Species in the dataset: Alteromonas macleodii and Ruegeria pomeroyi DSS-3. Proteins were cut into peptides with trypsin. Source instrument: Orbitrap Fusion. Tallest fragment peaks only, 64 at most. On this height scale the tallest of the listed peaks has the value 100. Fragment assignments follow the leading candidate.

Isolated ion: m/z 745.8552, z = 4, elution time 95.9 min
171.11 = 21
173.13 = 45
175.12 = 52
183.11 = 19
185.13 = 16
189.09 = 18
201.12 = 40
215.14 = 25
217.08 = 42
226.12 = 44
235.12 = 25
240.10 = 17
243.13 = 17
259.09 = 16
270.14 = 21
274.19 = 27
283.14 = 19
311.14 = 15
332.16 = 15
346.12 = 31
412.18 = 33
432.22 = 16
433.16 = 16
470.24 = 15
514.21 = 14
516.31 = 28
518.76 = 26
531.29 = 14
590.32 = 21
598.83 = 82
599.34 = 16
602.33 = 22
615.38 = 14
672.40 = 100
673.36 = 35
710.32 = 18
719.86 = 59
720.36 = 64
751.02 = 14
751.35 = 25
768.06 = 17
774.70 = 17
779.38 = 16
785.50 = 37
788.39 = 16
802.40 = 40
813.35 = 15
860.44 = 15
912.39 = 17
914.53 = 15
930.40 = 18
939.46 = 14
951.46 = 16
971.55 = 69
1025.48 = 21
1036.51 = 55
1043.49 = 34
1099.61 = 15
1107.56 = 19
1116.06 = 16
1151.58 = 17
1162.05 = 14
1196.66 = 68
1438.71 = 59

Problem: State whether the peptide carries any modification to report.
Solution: No, none.

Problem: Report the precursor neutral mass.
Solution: 2979.392 Da [(m/z − 1.00728) × 4].

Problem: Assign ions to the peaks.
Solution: y14++ isotope = 720.36, y14 = 1438.71, y14++ = 719.86, y10 = 1036.51, y1 = 175.12, a2 = 173.13, y8 = 802.40, b2 = 201.12, y7 = 673.36, internal SEE = 346.12, y10++ = 518.76, y21+++ isotope = 751.35, y6 = 602.33, b3-H2O = 270.14, y11 = 1107.56, b2-H2O = 183.11, y22+++ = 774.70, internal SSEE = 433.16, y15++ = 788.39, y15-H2O++ = 779.38, y4 = 432.22, y9++ = 470.24, internal PAY = 332.16, y21+++ = 751.02, y9 = 939.46, y5 = 531.29

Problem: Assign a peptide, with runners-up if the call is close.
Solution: LSSEELAANFDDLHPAYAPHEAAVAADR
Match confidence: 99%

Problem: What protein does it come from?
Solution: Pyridine nucleotide-disulfide oxidoreductase family protein (SPO1776, Q5LSJ2, Ruegeria pomeroyi), residues 15 to 42.

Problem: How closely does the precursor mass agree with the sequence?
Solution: Calculated m/z 745.8572 implies an error of -2.7 ppm.

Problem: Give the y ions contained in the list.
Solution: y1, y4, y5, y6, y7, y8, y9, y10, y11, y14, y15, y21 and y22.